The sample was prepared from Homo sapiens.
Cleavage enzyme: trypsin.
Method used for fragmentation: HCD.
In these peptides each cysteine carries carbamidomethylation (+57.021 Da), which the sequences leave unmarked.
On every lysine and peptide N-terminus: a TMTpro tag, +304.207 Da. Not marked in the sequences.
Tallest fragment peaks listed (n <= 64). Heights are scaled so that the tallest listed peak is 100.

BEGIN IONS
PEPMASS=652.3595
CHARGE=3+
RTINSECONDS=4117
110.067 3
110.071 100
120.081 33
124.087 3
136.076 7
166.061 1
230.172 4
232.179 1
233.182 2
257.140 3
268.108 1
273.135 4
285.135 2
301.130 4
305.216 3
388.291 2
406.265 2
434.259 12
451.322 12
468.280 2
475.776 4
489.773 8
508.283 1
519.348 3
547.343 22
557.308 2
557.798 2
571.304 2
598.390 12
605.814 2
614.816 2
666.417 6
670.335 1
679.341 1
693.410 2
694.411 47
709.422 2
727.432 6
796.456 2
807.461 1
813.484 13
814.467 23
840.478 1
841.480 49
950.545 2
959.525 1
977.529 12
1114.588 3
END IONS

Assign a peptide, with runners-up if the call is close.
EIFFHYSEFK
Estimated confidence: confident

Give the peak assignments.
immonium H at 110.07; immonium F at 120.08; immonium Y at 136.08; internal-FH-CO at 257.14; internal-HY-CO at 273.14; internal-FH at 285.14; internal-HY at 301.13; intact tag at 305.22; a(1) at 406.27; b(1) at 434.26; y(1) at 451.32; b(5)++ at 489.77; a(2) at 519.35; b(2) at 547.34; y(6)++ at 557.80; b(6)++ at 571.30; y(2) at 598.39; b(7)-H2O++ at 605.81; b(7)++ at 614.82; a(3) at 666.42; b(8)-H2O++ at 670.34; b(8)++ at 679.34; b(3) at 694.41; y(3)-H2O at 709.42; y(3) at 727.43; y(4)-H2O at 796.46; a(4) at 813.48; y(4) at 814.47; b(4) at 841.48; y(5)-H2O at 959.53; y(5) at 977.53; y(6) at 1114.59

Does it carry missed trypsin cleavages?
Zero.

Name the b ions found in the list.
b1, b2, b3, b4, b5, b6, b7 and b8.

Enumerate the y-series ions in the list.
y1, y2, y3, y4, y5 and y6.

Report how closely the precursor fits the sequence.
The theoretical value, m/z 652.3568, yields a relative error of +4.1 ppm.